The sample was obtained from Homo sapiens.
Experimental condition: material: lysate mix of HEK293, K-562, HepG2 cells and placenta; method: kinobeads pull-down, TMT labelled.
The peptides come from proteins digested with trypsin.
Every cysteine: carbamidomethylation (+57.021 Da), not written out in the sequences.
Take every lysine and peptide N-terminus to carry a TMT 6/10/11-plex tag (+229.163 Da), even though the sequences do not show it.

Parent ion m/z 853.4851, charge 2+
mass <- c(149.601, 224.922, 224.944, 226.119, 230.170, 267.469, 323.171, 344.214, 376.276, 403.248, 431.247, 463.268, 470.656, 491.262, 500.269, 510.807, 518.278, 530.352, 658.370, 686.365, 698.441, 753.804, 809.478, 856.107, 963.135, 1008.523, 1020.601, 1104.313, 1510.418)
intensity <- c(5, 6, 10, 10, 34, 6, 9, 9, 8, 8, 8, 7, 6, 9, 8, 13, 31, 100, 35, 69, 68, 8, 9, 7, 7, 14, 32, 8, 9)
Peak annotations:
376.276,y1 +K
530.352,y3 +PG
698.441,y5 +PA
1020.601,y8 +PPQ
510.807,y8++
344.214,b1 +N
431.247,b2 +S
518.278,b3 +S
686.365,b5 +PA
809.478,y6-NH3
500.269,b3-H2O
403.248,a2
658.370,a5
226.119,internal-PQ
323.171,internal-PPQ
491.262,internal-PAPPQ
230.170,cleaved tag
Sequences that fit:
  NSSPAPPQPAPGK (prob. 99%)
Elemental formula: C70[13C]8H126N18[15N]2O22
Error: -0.5 ppm
Explained intensity: 83%
Backbone bonds with an ion: 7 of 12
Protein match: Cyclin-dependent kinase 12 (CDK12, Q9NYV4)
Location: 1081-1093